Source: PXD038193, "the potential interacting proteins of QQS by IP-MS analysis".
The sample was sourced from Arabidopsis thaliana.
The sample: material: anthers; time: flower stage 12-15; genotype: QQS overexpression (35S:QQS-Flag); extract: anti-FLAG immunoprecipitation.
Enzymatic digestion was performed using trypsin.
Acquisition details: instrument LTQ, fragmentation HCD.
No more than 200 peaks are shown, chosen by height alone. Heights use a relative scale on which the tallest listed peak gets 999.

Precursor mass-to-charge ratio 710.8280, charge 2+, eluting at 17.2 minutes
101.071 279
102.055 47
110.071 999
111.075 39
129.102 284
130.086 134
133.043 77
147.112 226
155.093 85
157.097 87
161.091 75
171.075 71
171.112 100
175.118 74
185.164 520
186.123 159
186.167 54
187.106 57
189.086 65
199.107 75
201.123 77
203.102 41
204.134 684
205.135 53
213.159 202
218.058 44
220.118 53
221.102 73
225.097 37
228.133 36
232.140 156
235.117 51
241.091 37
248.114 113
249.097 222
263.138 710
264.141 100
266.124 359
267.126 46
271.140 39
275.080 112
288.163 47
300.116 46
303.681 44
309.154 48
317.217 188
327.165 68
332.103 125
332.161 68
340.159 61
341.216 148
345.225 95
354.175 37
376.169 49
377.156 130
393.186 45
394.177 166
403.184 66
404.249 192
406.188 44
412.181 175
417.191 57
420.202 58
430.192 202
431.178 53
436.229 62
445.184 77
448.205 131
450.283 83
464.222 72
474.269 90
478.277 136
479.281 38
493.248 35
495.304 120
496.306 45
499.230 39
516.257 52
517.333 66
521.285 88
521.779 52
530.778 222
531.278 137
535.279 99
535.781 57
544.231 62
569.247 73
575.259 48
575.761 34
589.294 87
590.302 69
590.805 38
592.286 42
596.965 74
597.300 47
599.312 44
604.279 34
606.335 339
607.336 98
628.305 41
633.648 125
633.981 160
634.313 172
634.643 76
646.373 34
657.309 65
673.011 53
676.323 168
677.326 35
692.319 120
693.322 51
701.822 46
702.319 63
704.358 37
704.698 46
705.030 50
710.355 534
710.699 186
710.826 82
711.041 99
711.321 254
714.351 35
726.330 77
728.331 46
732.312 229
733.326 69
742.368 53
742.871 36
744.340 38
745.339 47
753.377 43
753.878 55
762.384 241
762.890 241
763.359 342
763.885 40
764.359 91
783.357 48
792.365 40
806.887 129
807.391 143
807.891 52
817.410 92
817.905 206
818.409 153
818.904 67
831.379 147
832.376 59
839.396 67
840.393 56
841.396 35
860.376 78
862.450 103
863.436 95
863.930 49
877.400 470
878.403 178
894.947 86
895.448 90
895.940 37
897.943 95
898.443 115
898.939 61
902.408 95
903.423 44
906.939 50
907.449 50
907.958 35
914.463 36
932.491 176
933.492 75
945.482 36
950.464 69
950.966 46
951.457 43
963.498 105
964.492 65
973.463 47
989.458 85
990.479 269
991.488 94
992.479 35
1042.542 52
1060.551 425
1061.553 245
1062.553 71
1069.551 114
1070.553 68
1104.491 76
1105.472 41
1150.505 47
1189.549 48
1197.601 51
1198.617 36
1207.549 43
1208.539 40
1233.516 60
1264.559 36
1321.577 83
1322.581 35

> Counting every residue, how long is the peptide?
The peptide has 14 residues.

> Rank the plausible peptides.
1. VGGGC(cam)LNSSDELGR	very high, 99%

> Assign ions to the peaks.
y1 at 175.118 | y2 at 232.140 | y3 at 345.225 | y4 at 474.269 | y5 at 589.294 | y6 at 676.323 | y7 at 763.359 | y8 at 877.400 | y9 at 990.479 | y10 at 1150.505 | y11 at 1207.549 | y11 2+ at 604.279 | y12 at 1264.559 | y13 at 1321.577 | b2 at 157.097 | b4 at 271.140 | b5 at 431.178 | b8 at 745.339 | y8-NH3 at 860.376 | y8-H2O 2+ at 430.192 | y9-NH3 at 973.463 | a2 at 129.102 | a3 at 186.123 | p-H2O 2+ at 701.822 | p-NH3 2+ at 702.319 | p 2+ at 710.826 | Imm-E at 102.055 | Imm-C(cam) at 133.043 | y5 iso1 at 590.302 | y6 iso1 at 677.326 | y7 iso1 at 764.359 | y8 iso1 at 878.403 | y9 iso1 at 991.488 | y13 iso1 at 1322.581

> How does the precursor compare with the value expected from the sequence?
m/z calculated: 710.8279. Resulting error: +0.1 ppm.

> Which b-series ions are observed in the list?
b2, b4, b5 and b8.

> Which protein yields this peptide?
Acetolactate synthase, chloroplastic (ALS, P17597), residues 306 to 319; number of other genes with the same peptide: 3.

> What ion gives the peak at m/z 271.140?
The peak at m/z 271.140 is b4: the first 4 residues (VGGG), charge 1+.